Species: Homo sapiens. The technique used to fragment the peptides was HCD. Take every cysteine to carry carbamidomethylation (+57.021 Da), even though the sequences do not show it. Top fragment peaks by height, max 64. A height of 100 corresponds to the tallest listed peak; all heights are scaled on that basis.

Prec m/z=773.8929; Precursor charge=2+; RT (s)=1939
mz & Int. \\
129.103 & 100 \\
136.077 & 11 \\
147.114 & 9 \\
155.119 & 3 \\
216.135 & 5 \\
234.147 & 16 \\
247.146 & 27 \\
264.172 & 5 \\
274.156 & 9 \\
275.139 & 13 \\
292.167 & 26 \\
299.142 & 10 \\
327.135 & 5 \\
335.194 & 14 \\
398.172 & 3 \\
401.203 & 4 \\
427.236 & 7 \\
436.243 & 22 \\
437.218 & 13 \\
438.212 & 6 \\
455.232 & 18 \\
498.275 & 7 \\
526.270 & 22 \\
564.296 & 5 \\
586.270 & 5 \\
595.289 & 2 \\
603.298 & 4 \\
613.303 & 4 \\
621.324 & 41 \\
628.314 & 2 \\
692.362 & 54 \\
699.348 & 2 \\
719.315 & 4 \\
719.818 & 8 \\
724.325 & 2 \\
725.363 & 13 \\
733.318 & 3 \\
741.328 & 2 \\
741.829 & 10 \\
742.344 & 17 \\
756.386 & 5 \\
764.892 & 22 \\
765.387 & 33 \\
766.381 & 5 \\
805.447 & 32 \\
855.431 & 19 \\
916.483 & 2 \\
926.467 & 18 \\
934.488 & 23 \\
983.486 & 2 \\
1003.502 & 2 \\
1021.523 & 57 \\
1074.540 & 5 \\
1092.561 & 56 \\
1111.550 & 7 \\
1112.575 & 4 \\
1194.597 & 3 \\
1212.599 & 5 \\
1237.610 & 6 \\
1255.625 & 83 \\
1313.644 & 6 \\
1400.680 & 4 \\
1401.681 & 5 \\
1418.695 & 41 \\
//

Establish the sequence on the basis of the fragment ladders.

From precursor m/z 773.8929 and charge 2+, the neutral mass comes to 1545.771 Da.

y series, reading in from the C-terminus, initial value water plus a proton (19.018):
y1 147.114: +128.096 = K
y2 234.147: +87.033 = S
y3 335.194: +101.047 = T
y4 436.243: +101.049 = T
y6 621.324: +185.081 = a gap that could be A + N, or G + Q
y7 692.362: +71.038 = A
y8 805.447: +113.085 = L/I
y9 934.488: +129.041 = E
y10 1021.523: +87.035 = S
y11 1092.561: +71.038 = A
y12 1255.625: +163.064 = Y
y13 1418.695: +163.070 = Y
Final y -> MH+: 128.08 = K

b ladder as read from the N-terminus, with a proton (1.007) as the base:
b2 292.167: +291.160 = a gap that could be K + Y
b3 455.232: +163.065 = Y
b4 526.270: +71.038 = A
b5 613.303: +87.033 = S
b6 742.344: +129.041 = E
b7 855.431: +113.087 = L/I
b8 926.467: +71.036 = A
b9 983.486: +57.019 = G
b10 1111.550: +128.064 = Q
b11 1212.599: +101.049 = T
b12 1313.644: +101.045 = T
b13 1400.680: +87.036 = S
Difference between MH+ less water and the last b ion: 128.09 = K

The peptide comes out as KYYASEIAGQTTSK, calculated mass 1545.767 Da. Caveat: nothing in these steps tells L from I.

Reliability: very high
Fragment matches:
mz,ion
129.103,y1-H2O+
1255.625,y12+
1021.523,y10+
1092.561,y11+
692.362,y7+
621.324,y6+
1418.695,y13+
765.387,prec-NH3++
805.447,y8+
292.167,b2+
934.488,y9+
436.243,y4+
526.270,b4+
764.892,prec-H2O++
855.431,b7+
926.467,b8+
455.232,b3+
742.344,b6+
234.147,y2+
335.194,y3+
275.139,b2-NH3+
437.218,b3-H2O+
136.077,imm Y
299.142,int(YY-CO)
274.156,b2-H2O+
147.114,y1+
498.275,a4+
1111.550,b10+
427.236,a3+
1313.644,b12+
1237.610,y12-H2O+
216.135,y2-H2O+
1074.540,y11-H2O+
327.135,int(YY)
1212.599,b11+
1401.681,b13+ 13C
264.172,a2+
613.303,b5+
1400.680,b13+
401.203,int(ASEI)
398.172,int(YYA)
1194.597,b11-H2O+
595.289,b5-H2O+
916.483,y9-H2O+
983.486,b9+
628.314,y12++